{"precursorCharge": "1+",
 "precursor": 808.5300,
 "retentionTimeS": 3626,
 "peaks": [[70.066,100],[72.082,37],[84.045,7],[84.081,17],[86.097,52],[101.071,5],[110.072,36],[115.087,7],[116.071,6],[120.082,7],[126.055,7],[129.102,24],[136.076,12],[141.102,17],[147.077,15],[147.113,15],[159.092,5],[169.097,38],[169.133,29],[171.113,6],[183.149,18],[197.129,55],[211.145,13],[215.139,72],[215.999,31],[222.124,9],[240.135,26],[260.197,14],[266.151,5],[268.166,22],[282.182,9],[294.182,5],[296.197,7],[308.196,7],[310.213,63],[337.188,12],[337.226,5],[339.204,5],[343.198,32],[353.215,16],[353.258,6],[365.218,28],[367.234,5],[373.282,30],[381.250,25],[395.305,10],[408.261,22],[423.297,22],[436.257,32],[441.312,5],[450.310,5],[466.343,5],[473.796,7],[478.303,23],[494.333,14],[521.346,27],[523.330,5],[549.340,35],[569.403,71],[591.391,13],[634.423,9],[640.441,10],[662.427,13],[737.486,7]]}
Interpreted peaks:
70.066  imm P
569.403  y5
310.213  int(PVL)
86.097  imm L/I
169.097  b2
72.082  imm V
549.340  b6
436.257  b5
373.282  y3
365.218  int(PAPV)
521.346  a6
240.135  b3
381.250  int(APVL)
129.102  y1-H2O
478.303  int(PAPVL)
423.297  int(PVLL)
408.261  a5
268.166  int(APV)
84.081  imm K-NH3
141.102  a2
147.113  y1
260.197  y2
591.391  int(PAPVLL)
662.427  b7
337.188  b4
640.441  y6
737.486  y7
266.151  int(PAP)
Peptide call: APAPVLLK
Match confidence: 99%
Chemical formula: C39H69N9O9
Calculated mass: 807.5218 Da
Matched intensity: 62%
Cleavages seen: 7 of 7
Precursor neutral mass: 807.523 Da

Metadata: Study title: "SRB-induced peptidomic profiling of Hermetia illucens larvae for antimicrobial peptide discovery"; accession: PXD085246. The biological source of the sample is Hermetia illucens. The study looks for antimicrobial peptides that black soldier fly larvae make when challenged with the sulfate-reducing bacterium Desulfovibrio vulgaris. Fifth-instar larvae injected with D. vulgaris were compared with untreated control larvae by peptidomics, and upregulated peptides were screened as antimicrobial candidates. Whole larvae collected 24 h after injection were ground in liquid nitrogen and lysed in 8 M urea with protease inhibitor, sonicated and centrifuged; peptides were collected by ultrafiltration and analysed by EASY-nLC 1200 nanoLC-MS/MS on a Q Exactive HF-X. Conditions of this sample: material: whole larvae; time: fifth-instar larvae, 24 h after challenge; treatment: untreated control; extract: 8 M urea lysate, ultrafiltration filtrate (peptides). Digestion protocol: none (no protease). Instrument used: Q Exactive HF-X. Fragmentation used: HCD.